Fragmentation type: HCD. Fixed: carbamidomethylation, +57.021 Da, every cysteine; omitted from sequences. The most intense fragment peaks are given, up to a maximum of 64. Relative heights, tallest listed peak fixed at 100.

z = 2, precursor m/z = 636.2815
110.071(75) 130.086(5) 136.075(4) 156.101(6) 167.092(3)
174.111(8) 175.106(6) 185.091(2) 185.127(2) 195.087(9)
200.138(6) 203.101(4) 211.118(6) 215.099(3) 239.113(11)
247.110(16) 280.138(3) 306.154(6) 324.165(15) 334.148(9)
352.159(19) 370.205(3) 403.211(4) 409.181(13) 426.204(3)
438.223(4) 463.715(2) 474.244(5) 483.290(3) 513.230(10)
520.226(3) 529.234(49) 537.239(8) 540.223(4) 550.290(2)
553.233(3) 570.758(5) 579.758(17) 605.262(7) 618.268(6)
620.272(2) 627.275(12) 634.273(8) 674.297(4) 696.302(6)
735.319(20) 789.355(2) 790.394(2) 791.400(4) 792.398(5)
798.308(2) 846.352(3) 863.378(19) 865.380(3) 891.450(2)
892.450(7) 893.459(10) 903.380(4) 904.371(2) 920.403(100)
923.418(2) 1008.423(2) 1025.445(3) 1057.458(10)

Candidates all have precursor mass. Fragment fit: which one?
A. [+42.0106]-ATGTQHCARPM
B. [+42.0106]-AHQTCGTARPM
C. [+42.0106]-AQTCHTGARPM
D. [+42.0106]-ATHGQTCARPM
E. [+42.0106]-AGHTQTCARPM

Option D.

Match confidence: 99%
Ions assigned: 247.110 -> y(2) | 403.211 -> y(3) | 474.244 -> y(4) | 634.273 -> y(5) | 735.319 -> y(6) | 863.378 -> y(7) | 920.403 -> y(8) | 1057.458 -> y(9) | 529.234 -> y(9) 2+ | 579.758 -> y(10) 2+ | 215.099 -> b(2) | 352.159 -> b(3) | 409.181 -> b(4) | 537.239 -> b(5) | 798.308 -> b(7) | 1025.445 -> b(9) | 513.230 -> b(9) 2+ | 846.352 -> y(7)-NH3 | 903.380 -> y(8)-NH3 | 520.226 -> y(9)-H2O 2+ | 570.758 -> y(10)-H2O 2+ | 334.148 -> b(3)-H2O | 620.272 -> b(6)-H2O | 1008.423 -> b(9)-NH3 | 553.233 -> b(10)-NH3 2+ | 324.165 -> a(3) | 627.275 -> parent-H2O 2+ | 167.092 -> internal HG-CO | 195.087 -> internal HG | 211.118 -> internal TH-CO | 239.113 -> internal TH | 110.071 -> Imm-H